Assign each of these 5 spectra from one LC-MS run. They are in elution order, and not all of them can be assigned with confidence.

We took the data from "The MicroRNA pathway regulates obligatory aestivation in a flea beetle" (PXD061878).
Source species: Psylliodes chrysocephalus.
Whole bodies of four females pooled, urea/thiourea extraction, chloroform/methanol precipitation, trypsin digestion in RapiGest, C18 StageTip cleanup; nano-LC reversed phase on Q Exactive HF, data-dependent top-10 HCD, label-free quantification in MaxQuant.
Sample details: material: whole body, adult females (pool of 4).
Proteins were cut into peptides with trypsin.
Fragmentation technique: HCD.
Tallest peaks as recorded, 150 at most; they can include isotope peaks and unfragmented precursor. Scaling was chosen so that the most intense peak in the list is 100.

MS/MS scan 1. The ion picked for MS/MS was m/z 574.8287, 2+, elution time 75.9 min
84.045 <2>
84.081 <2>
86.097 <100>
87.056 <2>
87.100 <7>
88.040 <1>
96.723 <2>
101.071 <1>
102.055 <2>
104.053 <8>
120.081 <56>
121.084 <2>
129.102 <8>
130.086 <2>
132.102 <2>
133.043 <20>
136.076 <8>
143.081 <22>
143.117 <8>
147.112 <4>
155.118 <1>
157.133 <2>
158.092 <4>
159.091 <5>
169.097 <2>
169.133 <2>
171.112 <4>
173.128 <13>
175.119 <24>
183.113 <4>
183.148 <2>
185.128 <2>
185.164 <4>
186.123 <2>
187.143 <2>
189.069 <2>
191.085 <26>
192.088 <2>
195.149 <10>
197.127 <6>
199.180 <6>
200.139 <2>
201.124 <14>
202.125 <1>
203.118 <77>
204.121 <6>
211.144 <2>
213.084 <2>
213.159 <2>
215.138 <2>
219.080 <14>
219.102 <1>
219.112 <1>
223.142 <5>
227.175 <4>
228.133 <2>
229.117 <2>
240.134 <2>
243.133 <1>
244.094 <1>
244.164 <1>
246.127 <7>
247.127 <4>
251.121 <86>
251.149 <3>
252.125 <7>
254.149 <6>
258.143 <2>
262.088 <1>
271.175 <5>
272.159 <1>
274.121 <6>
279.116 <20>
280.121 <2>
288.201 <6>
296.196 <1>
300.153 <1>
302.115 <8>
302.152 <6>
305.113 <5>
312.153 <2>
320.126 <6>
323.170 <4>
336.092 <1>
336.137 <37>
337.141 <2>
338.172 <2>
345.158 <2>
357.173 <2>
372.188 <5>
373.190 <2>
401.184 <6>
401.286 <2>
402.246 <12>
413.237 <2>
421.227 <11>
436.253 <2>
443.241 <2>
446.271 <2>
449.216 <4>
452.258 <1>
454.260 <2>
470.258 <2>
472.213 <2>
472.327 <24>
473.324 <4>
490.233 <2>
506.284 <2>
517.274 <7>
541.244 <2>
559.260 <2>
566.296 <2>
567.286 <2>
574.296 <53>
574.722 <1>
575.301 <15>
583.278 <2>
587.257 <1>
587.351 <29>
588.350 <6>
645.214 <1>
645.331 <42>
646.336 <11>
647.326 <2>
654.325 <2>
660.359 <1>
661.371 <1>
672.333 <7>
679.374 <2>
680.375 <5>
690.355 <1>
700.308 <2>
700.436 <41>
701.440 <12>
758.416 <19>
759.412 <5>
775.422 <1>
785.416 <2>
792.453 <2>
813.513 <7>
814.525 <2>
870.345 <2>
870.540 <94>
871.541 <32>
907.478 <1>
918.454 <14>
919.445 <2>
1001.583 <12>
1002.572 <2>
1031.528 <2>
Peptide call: FMGLIDAIIR - very high
Mods: none
Explained intensity: 53%
Annotation: L/I immonium 86.097 | L/I immonium iso1 87.100 | D immonium 88.040 | M immonium 104.053 | F immonium 120.081 | F immonium iso1 121.084 | int. GL-CO 143.117 | int. AI-CO 157.133 | y1-NH3 158.092 | int. GL 171.112 | y1 175.119 | int. AI 185.128 | int. MG 189.069 | int. LI-CO 199.180 | int. ID-CO 201.124 | int. ID-CO iso1 202.125 | int. LI 227.175 | int. ID 229.117 | a2 251.121 | a2 iso1 252.125 | y2-NH3 271.175 | b2 279.116 | b2 iso1 280.121 | y2 288.201 | int. IDA 300.153 | int. MGL 302.152 | b3 336.137 | b3 iso1 337.141 | y3 401.286 | int. LIDA 413.237 | a4 421.227 | b4 449.216 | y4 472.327 | y5 587.351 | y5 iso1 588.350 | y6 700.436 | y6 iso1 701.440 | y7 813.513 | y8 870.540 | y8 iso1 871.541 | y9 1001.583

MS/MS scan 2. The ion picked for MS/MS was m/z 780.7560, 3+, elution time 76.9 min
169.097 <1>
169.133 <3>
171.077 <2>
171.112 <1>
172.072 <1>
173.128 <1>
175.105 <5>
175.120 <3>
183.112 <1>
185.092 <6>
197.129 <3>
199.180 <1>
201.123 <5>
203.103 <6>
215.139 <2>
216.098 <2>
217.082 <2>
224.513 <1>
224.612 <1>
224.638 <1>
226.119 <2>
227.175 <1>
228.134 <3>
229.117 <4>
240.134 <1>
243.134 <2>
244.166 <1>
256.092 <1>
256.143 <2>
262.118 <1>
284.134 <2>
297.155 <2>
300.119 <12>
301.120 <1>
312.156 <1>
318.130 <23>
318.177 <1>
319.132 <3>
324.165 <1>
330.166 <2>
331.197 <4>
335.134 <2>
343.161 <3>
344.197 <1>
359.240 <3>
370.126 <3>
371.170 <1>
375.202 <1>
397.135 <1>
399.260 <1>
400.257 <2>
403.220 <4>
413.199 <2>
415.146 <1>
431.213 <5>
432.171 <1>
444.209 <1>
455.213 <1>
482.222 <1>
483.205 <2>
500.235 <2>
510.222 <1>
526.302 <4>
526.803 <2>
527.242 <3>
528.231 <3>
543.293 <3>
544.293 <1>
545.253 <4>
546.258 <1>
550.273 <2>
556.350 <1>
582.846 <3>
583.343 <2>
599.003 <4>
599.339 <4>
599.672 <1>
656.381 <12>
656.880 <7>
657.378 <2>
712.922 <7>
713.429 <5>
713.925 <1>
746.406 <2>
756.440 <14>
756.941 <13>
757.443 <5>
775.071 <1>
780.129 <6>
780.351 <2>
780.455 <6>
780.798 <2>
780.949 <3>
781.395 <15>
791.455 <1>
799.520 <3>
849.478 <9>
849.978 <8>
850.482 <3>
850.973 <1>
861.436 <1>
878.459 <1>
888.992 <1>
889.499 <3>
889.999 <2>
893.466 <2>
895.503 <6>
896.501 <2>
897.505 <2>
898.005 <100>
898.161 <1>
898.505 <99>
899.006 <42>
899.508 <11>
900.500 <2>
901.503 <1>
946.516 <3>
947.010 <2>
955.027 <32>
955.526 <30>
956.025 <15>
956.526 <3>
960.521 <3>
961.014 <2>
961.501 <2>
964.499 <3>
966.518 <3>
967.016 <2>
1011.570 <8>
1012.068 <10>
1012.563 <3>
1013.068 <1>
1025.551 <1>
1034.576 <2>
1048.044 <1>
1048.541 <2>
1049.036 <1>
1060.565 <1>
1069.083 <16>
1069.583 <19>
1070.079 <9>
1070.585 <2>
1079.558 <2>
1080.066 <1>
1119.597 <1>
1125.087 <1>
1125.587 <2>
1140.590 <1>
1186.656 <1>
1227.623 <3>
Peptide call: TTDLNPWSIFIRPPNVEALR isolated at M+1 - very high
Mods: none
Explained intensity: 79%
Annotation: int. SI-CO 173.128 | y1 175.120 | int. SI-H2O 183.112 | b2-H2O 185.092 | int. SI 201.123 | b2 203.103 | int. TD 217.082 | int. LN 228.134 | int. DL 229.117 | b3-H2O 300.119 | b3-H2O iso1 301.120 | int. TDL-H2O 312.156 | b3 318.130 | b3 iso1 319.132 | int. TDL 330.166 | int. DLN 343.161 | y3 359.240 | int. PWS 371.170 | a4 403.220 | b4-H2O 413.199 | b4 431.213 | int. TDLN 444.209 | y9^2 526.302 | y9^2 iso1 526.803 | b5-H2O 527.242 | b5-NH3 528.231 | b5 545.253 | b5 iso1 546.258 | y10^2 582.846 | y10^2 iso1 583.343 | y11^2 656.381 | y11^2 iso1 656.880 | y11^2 iso2 657.378 | y12^2 712.922 | y12^2 iso1 713.429 | y12^2 iso2 713.925 | y13^2 756.440 | y13^2 iso1 756.941 | y13^2 iso2 757.443 | y14^2 849.478 | y14^2 iso1 849.978 | y14^2 iso2 850.482 | y15-H2O^2 888.992 | y15-NH3^2 889.499 | y15-NH3^2 iso1 889.999 | y8 895.503 | y8 iso1 896.501 | y8 iso2 897.505 | y15^2 898.005 | y15^2 iso1 898.505 | y15^2 iso2 899.006 | y15^2 iso3 899.508 | y16-NH3^2 946.516 | y16-NH3^2 iso1 947.010 | y16^2 955.027 | y16^2 iso1 955.526 | y16^2 iso2 956.025 | y16^2 iso3 956.526 | y17^2 1011.570 | y17^2 iso1 1012.068 | y17^2 iso2 1012.563 | y17^2 iso3 1013.068 | y9-NH3 1034.576 | y18-NH3^2 1060.565 | y18^2 1069.083 | y18^2 iso1 1069.583 | y18^2 iso2 1070.079 | y18^2 iso3 1070.585 | y19^2 1119.597

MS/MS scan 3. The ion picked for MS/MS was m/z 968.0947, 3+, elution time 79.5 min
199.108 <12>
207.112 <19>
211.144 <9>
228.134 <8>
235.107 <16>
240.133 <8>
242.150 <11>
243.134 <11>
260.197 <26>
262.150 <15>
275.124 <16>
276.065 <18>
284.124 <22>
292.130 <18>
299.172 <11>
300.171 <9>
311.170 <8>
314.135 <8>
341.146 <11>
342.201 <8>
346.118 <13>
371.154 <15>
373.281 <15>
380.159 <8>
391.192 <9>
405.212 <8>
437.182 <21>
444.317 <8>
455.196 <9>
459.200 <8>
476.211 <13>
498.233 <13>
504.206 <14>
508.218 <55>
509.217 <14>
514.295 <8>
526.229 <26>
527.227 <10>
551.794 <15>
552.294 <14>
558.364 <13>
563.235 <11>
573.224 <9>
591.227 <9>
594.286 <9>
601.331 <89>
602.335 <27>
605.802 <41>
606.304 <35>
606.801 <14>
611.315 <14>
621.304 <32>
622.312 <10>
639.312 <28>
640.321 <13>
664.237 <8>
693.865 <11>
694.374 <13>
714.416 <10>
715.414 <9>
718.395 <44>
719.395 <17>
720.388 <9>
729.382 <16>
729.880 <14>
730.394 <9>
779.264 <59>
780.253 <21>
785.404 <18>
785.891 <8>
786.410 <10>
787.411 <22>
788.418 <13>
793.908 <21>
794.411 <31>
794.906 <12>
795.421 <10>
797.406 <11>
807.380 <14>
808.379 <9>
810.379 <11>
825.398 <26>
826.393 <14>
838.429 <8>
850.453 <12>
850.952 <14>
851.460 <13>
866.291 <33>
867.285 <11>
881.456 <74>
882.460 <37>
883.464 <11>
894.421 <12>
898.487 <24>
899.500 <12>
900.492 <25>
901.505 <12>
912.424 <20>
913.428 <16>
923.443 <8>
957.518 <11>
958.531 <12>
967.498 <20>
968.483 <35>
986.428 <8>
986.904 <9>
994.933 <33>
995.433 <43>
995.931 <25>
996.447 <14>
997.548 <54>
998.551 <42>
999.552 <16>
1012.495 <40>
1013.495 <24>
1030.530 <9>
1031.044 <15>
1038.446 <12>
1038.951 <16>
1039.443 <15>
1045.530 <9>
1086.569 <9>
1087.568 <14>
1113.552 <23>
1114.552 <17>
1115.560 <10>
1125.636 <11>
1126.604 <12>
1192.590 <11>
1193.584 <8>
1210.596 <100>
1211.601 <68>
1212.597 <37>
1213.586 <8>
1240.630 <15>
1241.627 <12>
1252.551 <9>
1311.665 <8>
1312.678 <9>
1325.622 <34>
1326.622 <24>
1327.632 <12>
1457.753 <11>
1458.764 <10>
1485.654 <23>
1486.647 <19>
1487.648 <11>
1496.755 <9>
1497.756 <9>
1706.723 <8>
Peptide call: SFYGALWSPADGYC(+57.02)DPTMYC(+57.02)NALIK isolated at M+2 - very high
Mods: carbamidomethylation on C14 and carbamidomethylation on C20
Explained intensity: 55%
Annotation: int. PT 199.108 | a2 207.112 | b2 235.107 | int. GAL 242.150 | y2 260.197 | int. C(+57.02)D 276.065 | int. PAD 284.124 | int. YGA 292.130 | int. NAL 299.172 | int. LW 300.171 | int. DPT 314.135 | int. PADG 341.146 | int. C(+57.02)NA 346.118 | int. SPAD 371.154 | y3 373.281 | b3-H2O 380.159 | int. YGAL 405.212 | b4-H2O 437.182 | y4 444.317 | b4 455.196 | int. C(+57.02)NAL 459.200 | y8-NH3^2 498.233 | int. PADGY 504.206 | b5-H2O 508.218 | b5-H2O iso1 509.217 | b5 526.229 | b5 iso1 527.227 | y5 558.364 | y10^2 605.802 | y10^2 iso1 606.304 | y10^2 iso2 606.801 | a6 611.315 | b6-H2O 621.304 | b6-H2O iso1 622.312 | b6 639.312 | b6 iso1 640.321 | int. PADGYC(+57.02) 664.237 | y6 718.395 | y6 iso1 719.395 | b7-H2O 807.380 | b7-H2O iso1 808.379 | b7 825.398 | y7 881.456 | y7 iso1 882.460 | y7 iso2 883.464 | b8-H2O 894.421 | b8 912.424 | b8 iso1 913.428 | y17^2 994.933 | y17^2 iso1 995.433 | y17^2 iso2 995.931 | y8 1012.495 | y8 iso1 1013.495 | y18^2 1038.446 | y18^2 iso1 1038.951 | y9 1113.552 | y9 iso1 1114.552 | y9 iso2 1115.560 | y10-H2O 1192.590 | y10-H2O iso1 1193.584 | y10 1210.596 | y10 iso1 1211.601 | y10 iso2 1212.597 | b12 1252.551 | y11 1325.622 | y11 iso1 1326.622 | y11 iso2 1327.632 | y12 1485.654 | y12 iso1 1486.647 | y12 iso2 1487.648

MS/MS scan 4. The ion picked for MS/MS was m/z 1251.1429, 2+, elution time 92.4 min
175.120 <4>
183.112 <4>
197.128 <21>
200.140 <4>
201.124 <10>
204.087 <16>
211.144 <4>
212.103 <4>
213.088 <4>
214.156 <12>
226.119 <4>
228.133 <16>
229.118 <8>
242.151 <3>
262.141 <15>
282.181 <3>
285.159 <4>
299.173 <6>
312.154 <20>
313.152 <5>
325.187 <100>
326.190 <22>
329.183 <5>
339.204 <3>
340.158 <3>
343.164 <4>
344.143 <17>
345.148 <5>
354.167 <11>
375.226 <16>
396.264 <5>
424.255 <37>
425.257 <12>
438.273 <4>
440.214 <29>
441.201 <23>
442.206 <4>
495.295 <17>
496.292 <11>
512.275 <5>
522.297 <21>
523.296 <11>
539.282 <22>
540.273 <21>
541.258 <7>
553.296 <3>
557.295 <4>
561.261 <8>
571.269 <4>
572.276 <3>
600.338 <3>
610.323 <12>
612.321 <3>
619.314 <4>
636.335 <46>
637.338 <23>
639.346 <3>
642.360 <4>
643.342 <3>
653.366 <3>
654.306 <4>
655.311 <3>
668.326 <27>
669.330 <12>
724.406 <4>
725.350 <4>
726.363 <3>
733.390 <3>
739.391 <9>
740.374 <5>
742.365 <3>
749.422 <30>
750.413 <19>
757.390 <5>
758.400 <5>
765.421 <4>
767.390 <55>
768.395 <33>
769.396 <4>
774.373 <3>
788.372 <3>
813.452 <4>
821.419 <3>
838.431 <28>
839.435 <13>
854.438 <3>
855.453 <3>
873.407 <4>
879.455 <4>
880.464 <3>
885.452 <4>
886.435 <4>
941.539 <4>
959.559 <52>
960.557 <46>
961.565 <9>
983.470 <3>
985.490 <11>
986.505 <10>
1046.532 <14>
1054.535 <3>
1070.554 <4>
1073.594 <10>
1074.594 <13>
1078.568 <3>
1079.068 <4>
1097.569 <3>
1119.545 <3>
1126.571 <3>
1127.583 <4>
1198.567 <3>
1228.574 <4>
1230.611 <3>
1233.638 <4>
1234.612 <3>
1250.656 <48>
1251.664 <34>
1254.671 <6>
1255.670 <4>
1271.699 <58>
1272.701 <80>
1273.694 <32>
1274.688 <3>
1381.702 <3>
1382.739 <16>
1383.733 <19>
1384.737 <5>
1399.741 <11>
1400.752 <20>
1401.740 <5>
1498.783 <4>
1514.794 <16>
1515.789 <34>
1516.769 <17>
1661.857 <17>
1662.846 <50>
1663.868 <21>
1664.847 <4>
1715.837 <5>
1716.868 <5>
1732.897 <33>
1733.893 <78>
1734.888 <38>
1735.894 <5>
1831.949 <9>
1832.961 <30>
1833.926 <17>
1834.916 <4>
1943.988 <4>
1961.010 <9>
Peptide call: DIDPVQVAFDQPTN(+0.98)PLLNFLDK isolated at M+1 - moderate; DIDPVQVAFDQPTNPLLNFLDK isolated at M+2 - very low
Annotation, taking the likeliest candidate: int. PV 197.128 | a2 201.124 | int. PL 211.144 | int. DP 213.088 | int. QP 226.119 | b2 229.118 | y2 262.141 | int. QVA 299.173 | int. PVQ 325.187 | int. PVQ iso1 326.190 | b3 344.143 | b3 iso1 345.148 | y3 375.226 | int. PVQV 424.255 | int. PVQV iso1 425.257 | int. PLLN 438.273 | int. DPVQ 440.214 | b4 441.201 | b4 iso1 442.206 | int. PVQVA 495.295 | a5 512.275 | y4 522.297 | y4 iso1 523.296 | b5 540.273 | y5-NH3 619.314 | y5 636.335 | y5 iso1 637.338 | int. PVQVAF 642.360 | b6 668.326 | b6 iso1 669.330 | y6 749.422 | y13^2 758.400 | b7 767.390 | b7 iso1 768.395 | b7 iso2 769.396 | b8-NH3 821.419 | b8 838.431 | b8 iso1 839.435 | y8-H2O 941.539 | y8 959.559 | y8 iso1 960.557 | y8 iso2 961.565 | b9 985.490 | y19-NH3^2 1070.554 | y9 1074.594 | y20-H2O^2 1127.583 | b11 1228.574 | y11-H2O 1254.671 | y11-H2O iso1 1255.670 | y11 1272.701 | y11 iso1 1273.694 | y11 iso2 1274.688 | y12-H2O 1382.739 | y12-NH3 1383.733 | y12-NH3 iso1 1384.737 | y12 1400.752 | y13 1515.789 | y14 1662.846 | y15-H2O 1715.837 | y15-NH3 1716.868 | y15 1733.893 | y15 iso1 1734.888 | y15 iso2 1735.894 | y16 1832.961 | y17-NH3 1943.988 | y17 1961.010

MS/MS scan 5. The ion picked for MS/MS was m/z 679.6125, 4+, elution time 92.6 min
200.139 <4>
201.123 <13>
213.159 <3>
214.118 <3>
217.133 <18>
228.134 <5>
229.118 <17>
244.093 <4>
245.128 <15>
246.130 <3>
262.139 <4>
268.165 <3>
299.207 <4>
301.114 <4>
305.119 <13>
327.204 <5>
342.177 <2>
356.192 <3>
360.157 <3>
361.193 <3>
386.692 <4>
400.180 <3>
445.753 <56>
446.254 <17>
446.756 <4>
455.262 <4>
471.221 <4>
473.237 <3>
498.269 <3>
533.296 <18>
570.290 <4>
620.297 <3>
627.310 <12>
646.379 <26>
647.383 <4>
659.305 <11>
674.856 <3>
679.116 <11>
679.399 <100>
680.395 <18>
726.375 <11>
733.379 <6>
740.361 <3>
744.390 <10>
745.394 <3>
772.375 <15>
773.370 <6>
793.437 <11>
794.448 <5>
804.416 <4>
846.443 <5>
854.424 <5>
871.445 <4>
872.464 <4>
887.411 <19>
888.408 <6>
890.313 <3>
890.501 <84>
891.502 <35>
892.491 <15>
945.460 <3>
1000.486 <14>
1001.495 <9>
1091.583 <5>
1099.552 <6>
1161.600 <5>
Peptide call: LDPFWNNLVVGGLQDGVPFLGTIDK isolated at M+1 - high
Mods: none
Explained intensity: 61%
Annotation: int. NL-CO 200.139 | a2 201.123 | int. LV 213.159 | int. VGG 214.118 | int. PF-CO 217.133 | int. NL 228.134 | b2 229.118 | int. QD 244.093 | int. PF 245.128 | int. PF iso1 246.130 | y2 262.139 | int. QDG 301.114 | int. NLV 327.204 | int. NNL 342.177 | int. GGLQ 356.192 | int. DPF 360.157 | int. QDGV 400.180 | y8^2 445.753 | y8^2 iso1 446.254 | y8^2 iso2 446.756 | b4 473.237 | y5 533.296 | y6 646.379 | y6 iso1 647.383 | prec-H2O^4 674.856 | int. PFWNNL 772.375 | y7 793.437 | b7 887.411 | b7 iso1 888.408 | y8 890.501 | y8 iso1 891.502 | b8 1000.486 | b8 iso1 1001.495 | b9 1099.552 | y11 1161.600